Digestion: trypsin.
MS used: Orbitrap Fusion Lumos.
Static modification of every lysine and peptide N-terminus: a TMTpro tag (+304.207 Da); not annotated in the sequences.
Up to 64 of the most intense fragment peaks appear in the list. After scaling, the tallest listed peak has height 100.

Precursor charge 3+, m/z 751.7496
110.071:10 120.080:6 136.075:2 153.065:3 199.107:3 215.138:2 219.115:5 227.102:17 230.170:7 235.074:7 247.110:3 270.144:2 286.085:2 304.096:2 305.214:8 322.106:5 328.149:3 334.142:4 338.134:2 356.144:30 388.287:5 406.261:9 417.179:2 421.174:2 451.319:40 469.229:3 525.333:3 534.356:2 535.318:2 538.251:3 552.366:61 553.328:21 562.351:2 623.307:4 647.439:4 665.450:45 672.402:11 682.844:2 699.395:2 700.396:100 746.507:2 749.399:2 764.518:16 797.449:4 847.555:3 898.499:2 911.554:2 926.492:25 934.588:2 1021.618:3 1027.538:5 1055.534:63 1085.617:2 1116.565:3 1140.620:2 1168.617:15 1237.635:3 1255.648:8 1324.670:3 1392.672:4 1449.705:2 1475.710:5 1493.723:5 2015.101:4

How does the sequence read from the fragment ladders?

Neutral precursor mass: 2252.227 Da, from m/z 751.7496 at charge 3+.

From the C-terminus, the y series, with water plus one proton (19.018) as its origin:
y1 451.319: +432.301 = K(+304.21)
y2 552.366: +101.047 = T
y3 665.450: +113.084 = L/I
y4 764.518: +99.068 = V
y5 911.554: +147.036 = M(+15.99)
y7 1085.617: +174.063 = perhaps A + C, or S + S (order unknown)
Subtract the last y ion from the whole peptide (MH+): 1167.62 = an unresolved gap

b series, read from the N-terminus, starting from a proton (1.007):
b1 406.261: +405.254 = T with the terminal +304.21
b2 553.328: +147.067 = F
b3 700.396: +147.068 = F
b4 797.449: +97.053 = P
b5 926.492: +129.043 = E
b6 1055.534: +129.042 = E
b7 1168.617: +113.083 = L/I
b8 1255.648: +87.031 = S

Between the cleavages of b 1255.648 and y 911.554, by the precursor mass: 87.04 = S

TFFPEEISSM(+15.99)VLTK, calculated mass 2252.226 Da, is the peptide that was matched. The masses do not tell L from I, so that choice is not read from the ladders.

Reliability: 0.99
Marked peaks: 120.08 (imm(F)) | 199.11 (internal-PE-CO) | 215.14 (internal-LT) | 219.12 (internal-M(+15.99)V-CO) | 227.10 (internal-PE) | 235.07 (internal-SM(+15.99)) | 247.11 (internal-M(+15.99)V) | 304.10 (internal-SSM(+15.99)-H2O) | 305.21 (whole tag) | 322.11 (internal-SSM(+15.99)) | 334.14 (internal-SM(+15.99)V) | 338.13 (internal-PEE-H2O) | 356.14 (internal-PEE) | 406.26 (b1) | 421.17 (internal-SSM(+15.99)V) | 451.32 (y1) | 469.23 (internal-PEEI) | 525.33 (a2) | 534.36 (y2-H2O) | 535.32 (b2-H2O) | 552.37 (y2) | 553.33 (b2) | 647.44 (y3-H2O) | 665.45 (y3) | 672.40 (a3) | 700.40 (b3) | 746.51 (y4-H2O) | 764.52 (y4) | 797.45 (b4) | 847.56 (y5-CH4SO) | 898.50 (a5) | 911.55 (y5) | 926.49 (b5) | 934.59 (y6-CH4SO) | 1021.62 (y7-CH4SO) | 1027.54 (a6) | 1055.53 (b6) | 1085.62 (y7) | 1140.62 (a7) | 1168.62 (b7) | 1237.64 (b8-H2O) | 1255.65 (b8) | 1324.67 (b9-H2O)